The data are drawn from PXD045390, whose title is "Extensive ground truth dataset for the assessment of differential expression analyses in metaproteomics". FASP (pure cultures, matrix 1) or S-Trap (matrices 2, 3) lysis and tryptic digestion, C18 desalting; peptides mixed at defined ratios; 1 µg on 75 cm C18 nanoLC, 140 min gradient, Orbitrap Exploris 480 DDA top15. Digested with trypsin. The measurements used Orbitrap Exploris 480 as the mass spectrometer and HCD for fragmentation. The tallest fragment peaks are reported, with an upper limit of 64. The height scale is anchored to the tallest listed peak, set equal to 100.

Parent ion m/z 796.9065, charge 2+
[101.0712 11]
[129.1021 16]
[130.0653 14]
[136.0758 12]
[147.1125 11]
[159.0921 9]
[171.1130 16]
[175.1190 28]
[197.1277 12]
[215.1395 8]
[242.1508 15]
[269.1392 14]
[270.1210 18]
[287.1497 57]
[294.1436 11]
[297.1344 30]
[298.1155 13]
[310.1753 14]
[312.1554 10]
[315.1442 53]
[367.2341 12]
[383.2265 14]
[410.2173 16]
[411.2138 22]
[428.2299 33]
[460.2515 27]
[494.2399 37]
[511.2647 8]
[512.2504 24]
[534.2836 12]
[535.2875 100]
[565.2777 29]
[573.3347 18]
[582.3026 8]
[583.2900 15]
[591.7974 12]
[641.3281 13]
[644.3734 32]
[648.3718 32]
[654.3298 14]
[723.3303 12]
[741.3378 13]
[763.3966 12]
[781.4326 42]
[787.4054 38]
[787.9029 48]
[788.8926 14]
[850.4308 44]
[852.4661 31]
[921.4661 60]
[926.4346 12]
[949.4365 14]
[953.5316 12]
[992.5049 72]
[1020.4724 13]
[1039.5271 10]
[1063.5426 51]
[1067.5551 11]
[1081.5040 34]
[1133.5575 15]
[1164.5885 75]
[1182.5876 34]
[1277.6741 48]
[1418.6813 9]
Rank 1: [Gln->pyro-Glu]-QTVVDNTAHALGIDR
Probability: 0.99
PTMs: cyclisation to pyroglutamate on the N-terminus | Theoretical neutral mass: 1591.7954 Da | Intensity explained: 28% | Bond coverage: 9 of 14 | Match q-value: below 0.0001 | Order taken from the database: Q1-V3, N6-T7, G12-D14
Peak annotations: 101.0712 = immonium Q; 175.1190 = y1; 242.1508 = int(ALG); 294.1436 = b3-18; 312.1554 = b3; 460.2515 = y4; 534.2836 = y10^2; 573.3347 = y5; 583.2900 = y11-17^2; 591.7974 = y11^2; 641.3281 = y12^2; 644.3734 = y6; 723.3303 = b7-18; 741.3378 = b7; 781.4326 = y7; 787.9029 = prec-18^2; 852.4661 = y8; 949.4365 = b9; 1020.4724 = b10; 1067.5551 = y10; 1133.5575 = b11; 1182.5876 = y11; 1418.6813 = b14
Probably mixed in: QWLTAAASDLPGAYK [z=2] - 147.1125 = y1; 310.1753 = y2; 315.1442 = b2; 428.2299 = b3; 535.2875 = y5; 648.3718 = y6; 763.3966 = y7; 850.4308 = y8; 921.4661 = y9; 992.5049 = y10; 1063.5426 = y11; 1164.5885 = y12; 1277.6741 = y13